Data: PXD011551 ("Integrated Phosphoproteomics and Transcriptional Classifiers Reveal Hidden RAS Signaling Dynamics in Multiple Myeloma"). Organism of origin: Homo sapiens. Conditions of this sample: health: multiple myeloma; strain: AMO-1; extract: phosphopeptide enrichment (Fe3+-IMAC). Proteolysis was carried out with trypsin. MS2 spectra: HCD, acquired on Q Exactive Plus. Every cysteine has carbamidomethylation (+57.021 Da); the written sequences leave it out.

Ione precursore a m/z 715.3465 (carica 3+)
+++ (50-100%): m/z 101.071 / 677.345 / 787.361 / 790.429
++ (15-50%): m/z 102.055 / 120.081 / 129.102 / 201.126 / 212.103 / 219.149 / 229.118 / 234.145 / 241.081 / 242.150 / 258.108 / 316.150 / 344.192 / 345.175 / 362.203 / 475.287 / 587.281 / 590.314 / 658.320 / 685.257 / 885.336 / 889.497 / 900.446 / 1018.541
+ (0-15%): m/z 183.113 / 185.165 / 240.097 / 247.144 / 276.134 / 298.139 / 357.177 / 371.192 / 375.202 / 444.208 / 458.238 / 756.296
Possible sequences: {"VFQT[+79.9663]EAELQEVISDLQSK": "99%"}
Modified residues: phosphorylation on T4
Chemical formula: C90H147N22O36P
Theoretical neutral mass: 2143.0086 Da
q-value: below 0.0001
Organism: Homo sapiens
Observed mass: 2143.018 Da
Order not fixed by the main ion series: V1-F2, T4-E5, L8-Q9, S17-K18
Matched peaks:
mz,ion
101.071,immonium Q
102.055,immonium E
120.081,immonium F
129.102,y1-H2O
219.149,a2
229.118,EV internal
234.145,y2
240.097,QE-H2O internal
242.150,LQ internal
247.144,b2
258.108,QE internal
276.134,FQ internal
298.139,ISD-H2O internal
316.150,ISD internal
344.192,y3-H2O
345.175,y3-NH3
357.177,QEV internal
362.203,y3
371.192,ELQ internal
375.202,b3
444.208,SDLQ internal
458.238,b4-H3PO4
475.287,y4
587.281,b5-H3PO4
590.314,y5
658.320,b6-H3PO4
677.345,y6
685.257,b5
756.296,b6
787.361,b7-H3PO4
790.429,y7
885.336,b7
889.497,y8
900.446,b8-H3PO4
1018.541,y9